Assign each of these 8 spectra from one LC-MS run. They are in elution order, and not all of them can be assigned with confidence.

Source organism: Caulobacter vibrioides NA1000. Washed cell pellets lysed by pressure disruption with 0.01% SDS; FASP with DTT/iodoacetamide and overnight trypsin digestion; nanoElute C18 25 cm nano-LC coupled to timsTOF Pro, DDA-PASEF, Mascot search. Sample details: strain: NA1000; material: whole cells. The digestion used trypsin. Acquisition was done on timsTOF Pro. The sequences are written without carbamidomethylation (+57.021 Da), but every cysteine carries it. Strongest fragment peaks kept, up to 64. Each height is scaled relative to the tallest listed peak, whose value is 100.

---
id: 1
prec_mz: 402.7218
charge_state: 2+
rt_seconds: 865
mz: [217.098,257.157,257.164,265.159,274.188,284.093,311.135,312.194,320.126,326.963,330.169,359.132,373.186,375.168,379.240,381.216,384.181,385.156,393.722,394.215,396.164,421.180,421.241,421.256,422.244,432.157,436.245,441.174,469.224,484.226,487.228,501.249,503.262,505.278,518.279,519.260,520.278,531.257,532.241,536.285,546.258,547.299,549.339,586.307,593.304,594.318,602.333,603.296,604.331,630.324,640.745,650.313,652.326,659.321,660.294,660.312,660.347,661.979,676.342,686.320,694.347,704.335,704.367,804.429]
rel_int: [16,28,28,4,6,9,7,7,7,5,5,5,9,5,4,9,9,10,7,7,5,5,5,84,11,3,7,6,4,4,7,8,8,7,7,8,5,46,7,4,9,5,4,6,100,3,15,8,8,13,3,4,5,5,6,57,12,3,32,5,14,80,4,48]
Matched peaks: y2 at 274.188, y3 at 421.256, y4 at 536.285, y5 at 593.304, y6 at 676.342, b5 at 531.257, b6 at 630.324, y2-NH3 at 257.164, y4-NH3 at 519.260, y6-NH3 at 659.321, a5 at 503.262, a6 at 602.333, int GDF at 320.126
What it could be: {"KT(-18.01)GDFVR": "leaning, 80%"}
Neutral mass: 803.429 Da

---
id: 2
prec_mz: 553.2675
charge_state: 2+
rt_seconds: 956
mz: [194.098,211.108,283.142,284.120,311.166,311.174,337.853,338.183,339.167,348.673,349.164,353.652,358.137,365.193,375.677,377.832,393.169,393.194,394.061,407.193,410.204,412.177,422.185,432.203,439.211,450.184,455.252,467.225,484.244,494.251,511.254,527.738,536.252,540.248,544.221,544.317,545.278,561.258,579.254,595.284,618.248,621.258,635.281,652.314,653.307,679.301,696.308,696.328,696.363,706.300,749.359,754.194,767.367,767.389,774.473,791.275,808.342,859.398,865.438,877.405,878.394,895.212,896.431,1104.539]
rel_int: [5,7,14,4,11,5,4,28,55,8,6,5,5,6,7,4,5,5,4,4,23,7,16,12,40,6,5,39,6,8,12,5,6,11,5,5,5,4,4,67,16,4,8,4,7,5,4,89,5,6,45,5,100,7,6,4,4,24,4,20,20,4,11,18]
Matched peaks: y2 at 338.183, y3 at 467.225, y4 at 595.284, y5 at 696.328, y5 2+ at 348.673, y6 at 767.367, b2 at 211.108, b3 at 339.167, b4 at 410.204, b5 at 511.254, y5-NH3 at 679.301, y6-H2O at 749.359, y6-NH3 2+ at 375.677, y7-NH3 at 878.394, y7-H2O 2+ at 439.211, a3 at 311.174
What it could be: {"(-18.01)-EVQATQEYR": "leaning, 75%"}
Neutral mass: 1104.520 Da

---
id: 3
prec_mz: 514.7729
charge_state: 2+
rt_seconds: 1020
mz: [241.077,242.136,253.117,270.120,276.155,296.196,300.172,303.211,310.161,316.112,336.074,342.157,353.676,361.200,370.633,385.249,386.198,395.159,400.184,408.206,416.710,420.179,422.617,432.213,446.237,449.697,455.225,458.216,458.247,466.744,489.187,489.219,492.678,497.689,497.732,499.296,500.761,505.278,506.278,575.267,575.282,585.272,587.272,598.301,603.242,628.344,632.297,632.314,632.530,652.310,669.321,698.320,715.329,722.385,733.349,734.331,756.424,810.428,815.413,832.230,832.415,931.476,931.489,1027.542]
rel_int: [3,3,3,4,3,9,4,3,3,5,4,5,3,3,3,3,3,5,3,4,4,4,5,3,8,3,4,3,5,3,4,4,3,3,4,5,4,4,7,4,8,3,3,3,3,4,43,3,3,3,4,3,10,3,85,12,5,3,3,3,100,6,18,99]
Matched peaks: y4 at 446.237, y5 at 575.282, y6 at 632.297, y7 at 733.349, y8 at 832.415, y8 2+ at 416.710, y9 at 931.489, b3 at 296.196, y3-NH3 at 300.172, y7-H2O at 715.329, y8-NH3 2+ at 408.206, int GEE at 316.112
What it could be: {"PVVTGEEAAR": "confident, 99%"}
Explained intensity: 51%; Organism: Caulobacter vibrioides; Neutral mass: 1027.531 Da

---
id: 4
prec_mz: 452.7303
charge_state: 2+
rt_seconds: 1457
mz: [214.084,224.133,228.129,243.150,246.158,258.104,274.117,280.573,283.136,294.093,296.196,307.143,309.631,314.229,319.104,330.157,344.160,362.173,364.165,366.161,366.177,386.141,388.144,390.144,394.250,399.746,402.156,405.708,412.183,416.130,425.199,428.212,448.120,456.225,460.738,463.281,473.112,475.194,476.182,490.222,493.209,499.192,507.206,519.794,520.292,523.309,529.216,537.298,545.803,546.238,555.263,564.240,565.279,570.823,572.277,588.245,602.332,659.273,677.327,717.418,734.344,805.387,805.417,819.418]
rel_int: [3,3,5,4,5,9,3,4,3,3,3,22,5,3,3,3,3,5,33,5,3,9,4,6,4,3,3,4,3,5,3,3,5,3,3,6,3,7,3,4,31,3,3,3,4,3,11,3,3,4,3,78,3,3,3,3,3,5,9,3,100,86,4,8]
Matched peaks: y2 at 307.143, y3 at 364.165, y4 at 493.209, y5 at 564.240, y6 at 677.327, y7 at 734.344, y8 at 805.387, y4-H2O at 475.194, y4-NH3 at 476.182, y5-H2O at 546.238, y5-NH3 2+ at 274.117, y6-H2O 2+ at 330.157, b5-H2O at 394.250
What it could be: {"VAGIAEGCK": "confident, 99%"}
Explained intensity: 65%; Organism: Caulobacter vibrioides; Neutral mass: 903.446 Da

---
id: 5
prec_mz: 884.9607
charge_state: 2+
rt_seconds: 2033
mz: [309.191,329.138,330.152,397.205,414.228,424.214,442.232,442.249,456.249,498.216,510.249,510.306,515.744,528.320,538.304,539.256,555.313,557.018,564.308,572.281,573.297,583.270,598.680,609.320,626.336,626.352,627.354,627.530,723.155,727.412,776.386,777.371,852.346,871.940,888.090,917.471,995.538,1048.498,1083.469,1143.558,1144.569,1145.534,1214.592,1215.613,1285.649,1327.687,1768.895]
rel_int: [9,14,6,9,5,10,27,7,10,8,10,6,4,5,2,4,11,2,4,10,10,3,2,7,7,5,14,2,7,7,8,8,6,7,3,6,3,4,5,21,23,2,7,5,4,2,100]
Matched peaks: y8 at 917.471, y10 at 1143.558, y10 2+ at 572.281, y11 at 1214.592, y12 at 1327.687, b4 at 442.232, b5 at 555.313, b6 at 626.352, b4-H2O at 424.214, b6-NH3 at 609.320, int PEAAQ(+0.98) at 498.216, y10 isotope at 1144.569
What it could be: {"DNVLLAPEAAQ(+0.98)DEVRK": "tentative, 40%", "DNVLLAPEAAQDEVR(+0.98)K": "doubtful, 10%"}
Positional isomers that this scan does not fully resolve.
Neutral mass: 1767.907 Da

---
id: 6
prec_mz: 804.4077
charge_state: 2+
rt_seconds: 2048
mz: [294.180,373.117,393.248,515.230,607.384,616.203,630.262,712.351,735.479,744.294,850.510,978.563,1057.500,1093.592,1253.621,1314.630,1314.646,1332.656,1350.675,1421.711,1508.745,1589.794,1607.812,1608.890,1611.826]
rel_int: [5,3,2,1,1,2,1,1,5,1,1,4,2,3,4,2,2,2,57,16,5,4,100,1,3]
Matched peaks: y2 at 294.180, y3 at 393.248, y5 at 607.384, y6 at 735.479, y7 at 850.510, y9 at 978.563, y10 at 1093.592, y11 at 1253.621, y12 at 1350.675, y13 at 1421.711, y14 at 1508.745, b5 at 515.230, b6 at 630.262, b13 at 1314.630, y12-H2O at 1332.656, parent at 1607.812, int PCD at 373.117, int PCDGAD at 616.203
What it could be: {"VSAPCDGADKTIVFK": "confident, 99%"}
Explained intensity: 94%; Organism: Caulobacter vibrioides; Neutral mass: 1606.801 Da

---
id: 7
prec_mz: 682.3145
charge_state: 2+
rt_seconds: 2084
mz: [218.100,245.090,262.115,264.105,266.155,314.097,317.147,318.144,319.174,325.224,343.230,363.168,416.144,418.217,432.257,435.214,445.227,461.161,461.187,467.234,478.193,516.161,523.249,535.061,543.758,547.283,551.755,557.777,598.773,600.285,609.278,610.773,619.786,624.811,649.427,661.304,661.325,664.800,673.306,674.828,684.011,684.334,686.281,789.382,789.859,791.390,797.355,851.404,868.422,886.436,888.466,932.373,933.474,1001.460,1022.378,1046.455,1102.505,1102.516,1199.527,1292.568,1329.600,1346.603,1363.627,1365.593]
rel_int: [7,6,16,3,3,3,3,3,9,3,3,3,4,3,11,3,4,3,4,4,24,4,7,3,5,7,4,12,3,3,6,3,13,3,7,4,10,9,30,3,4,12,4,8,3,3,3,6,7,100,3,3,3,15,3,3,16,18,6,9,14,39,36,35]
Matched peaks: y3 at 319.174, y4 at 432.257, y5 at 547.283, y6 at 661.325, y7 at 789.382, y8 at 886.436, y9 at 1001.460, y10 at 1102.516, y10 2+ at 551.755, b2 at 262.115, b3 at 363.168, b4 at 478.193, b8 at 932.373, y8-H2O at 868.422, y8-NH3 2+ at 435.214, y11-NH3 at 1199.527, b2-NH3 at 245.090, b4-NH3 at 461.161, b6-NH3 at 686.281, parent-H2O 2+ at 673.306, parent at 1363.627
What it could be: {"FNTDPQNDLSGR": "confident, 99%"}
Explained intensity: 53%; Organism: Caulobacter vibrioides; Neutral mass: 1362.614 Da

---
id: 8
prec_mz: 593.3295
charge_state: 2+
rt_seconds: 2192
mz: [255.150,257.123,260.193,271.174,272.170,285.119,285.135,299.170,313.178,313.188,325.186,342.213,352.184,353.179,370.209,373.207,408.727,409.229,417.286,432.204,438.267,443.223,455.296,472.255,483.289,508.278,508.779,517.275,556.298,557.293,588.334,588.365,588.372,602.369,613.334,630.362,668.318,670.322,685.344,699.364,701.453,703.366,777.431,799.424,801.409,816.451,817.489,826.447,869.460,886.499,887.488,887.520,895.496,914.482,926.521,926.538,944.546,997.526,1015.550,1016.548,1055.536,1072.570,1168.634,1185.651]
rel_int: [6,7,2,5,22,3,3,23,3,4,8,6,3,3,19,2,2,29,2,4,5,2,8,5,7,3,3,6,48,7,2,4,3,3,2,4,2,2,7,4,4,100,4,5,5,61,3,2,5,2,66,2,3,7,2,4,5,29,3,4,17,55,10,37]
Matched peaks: y2 at 272.170, y3 at 409.229, y4 at 556.298, y5 at 703.366, y5 2+ at 352.184, y6 at 816.451, y6 2+ at 408.727, y7 at 887.488, y8 at 1015.550, y8 2+ at 508.278, y9 at 1072.570, b3 at 299.170, b4 at 370.209, b5 at 483.289, b6 at 630.362, b7 at 777.431, b8 at 914.482, y2-NH3 at 255.150, y6-NH3 at 799.424, y9-NH3 at 1055.536, b4-NH3 at 353.179, b6-NH3 at 613.334, a3 at 271.174, a4 at 342.213, a5 at 455.296, a6 at 602.369, parent at 1185.651, int GQA at 257.123, int FH at 285.135, int QAL at 313.188, int FFH at 432.204, y8 2+ isotope at 508.779
What it could be: {"IGQALFFHPR": "confident, 99%"}
Explained intensity: 79%; Organism: Caulobacter vibrioides; Neutral mass: 1184.644 Da